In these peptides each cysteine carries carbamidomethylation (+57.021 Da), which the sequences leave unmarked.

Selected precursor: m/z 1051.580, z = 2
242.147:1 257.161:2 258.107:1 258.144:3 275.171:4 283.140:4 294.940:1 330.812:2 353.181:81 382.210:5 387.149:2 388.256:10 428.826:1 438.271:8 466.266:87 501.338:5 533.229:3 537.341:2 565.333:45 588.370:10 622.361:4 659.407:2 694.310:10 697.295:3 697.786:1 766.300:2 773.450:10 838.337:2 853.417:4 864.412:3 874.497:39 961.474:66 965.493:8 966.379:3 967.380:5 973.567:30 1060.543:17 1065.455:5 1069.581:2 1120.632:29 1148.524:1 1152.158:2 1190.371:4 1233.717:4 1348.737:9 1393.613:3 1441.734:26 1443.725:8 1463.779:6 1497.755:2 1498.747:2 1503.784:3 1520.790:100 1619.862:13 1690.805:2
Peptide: QIQLVGDDLFVTNASLLQK [tentative] / QIQLVGDDLFVTNASILQK [tentative]
Fragment annotation (top candidate):
  242.147 b2
  257.161 y2-18
  258.144 y2-17
  275.171 y2
  353.181 b3-17
  387.149 int(VGDD)
  388.256 y3
  466.266 b4-17
  501.338 y4
  565.333 b5-17
  588.370 y5
  659.407 y6
  773.450 y7
  874.497 y8
  965.493 b9-17
  973.567 y9
  1120.632 y10
  1233.717 y11
  1348.737 y12
  1463.779 y13
  1497.755 b14-17
  1498.747 b14-17 13C
  1520.790 y14
  1619.862 y15

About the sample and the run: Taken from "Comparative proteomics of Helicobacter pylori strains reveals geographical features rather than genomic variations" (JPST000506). Bacterial cell lysates digested with trypsin, with phosphopeptide analysis; LC-MS/MS on Q Exactive and TripleTOF 5600 instruments. Sample conditions: organism: Helicobacter pylori. The proteins underwent trypsin digestion.